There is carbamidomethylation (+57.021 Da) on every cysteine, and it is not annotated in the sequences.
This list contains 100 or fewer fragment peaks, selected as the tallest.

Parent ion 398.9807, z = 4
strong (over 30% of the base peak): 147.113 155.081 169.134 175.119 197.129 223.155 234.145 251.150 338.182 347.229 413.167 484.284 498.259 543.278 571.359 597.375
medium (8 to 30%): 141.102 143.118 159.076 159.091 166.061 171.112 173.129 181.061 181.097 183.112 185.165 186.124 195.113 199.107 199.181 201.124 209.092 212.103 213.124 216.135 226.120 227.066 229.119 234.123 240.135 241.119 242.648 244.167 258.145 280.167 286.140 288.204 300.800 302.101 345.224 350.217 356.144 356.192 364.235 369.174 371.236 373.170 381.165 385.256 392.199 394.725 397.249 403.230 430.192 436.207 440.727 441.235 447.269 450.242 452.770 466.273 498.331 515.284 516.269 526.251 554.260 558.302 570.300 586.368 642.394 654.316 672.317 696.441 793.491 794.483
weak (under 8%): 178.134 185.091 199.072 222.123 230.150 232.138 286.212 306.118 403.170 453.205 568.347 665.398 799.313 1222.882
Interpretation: KEN[+0.9840]GLKEPVIHISK (very strong)
Modified residues: deamidation on N3 | Molecular formula: C71H121N19O22 | Calculated mass: 1591.8934 Da | Mass error: +0.2 ppm | Neutral mass: 1591.894 Da | Residues whose order the peaks leave open: K1-E2, K6-E7
Peak labels: 147.113 = y1, 234.145 = y2, 347.229 = y3, 484.284 = y4, 338.182 = internal-HIS, 597.375 = y5, 413.167 = b4-NH3, 543.278 = b5, 240.135 = b2-H2O, 696.441 = y6, 526.251 = b5-NH3, 241.119 = b2-NH3, 447.269 = internal-PVIH, 364.235 = internal-IHI, 286.140 = internal-N[+0.9840]GL, 397.249 = y7(2+), 392.199 = b7-NH3(2+), 242.648 = y4(2+), 515.284 = a5, 216.135 = y2-H2O, 356.144 = b3-NH3, 793.491 = y7, 394.725 = parent-NH3(4+), 258.145 = b2, 430.192 = b4, 373.170 = b3, 302.101 = internal-EN[+0.9840]G, 350.217 = internal-VIH, 440.727 = b8-NH3(2+), 452.770 = y8-H2O(2+), 466.273 = y4-H2O, 230.150 = a2

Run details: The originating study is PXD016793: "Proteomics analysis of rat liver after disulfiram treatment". Derived from Rattus norvegicus. Recorded for this sample: strain: Sprague-Dawley; material: liver; treatment: none (standard diet alone); dose: 0 mg/kg body weight; medium: standard diet; time: 12 weeks. Enzymatic digestion was performed using trypsin. Instrument: Q Exactive; fragmentation: HCD.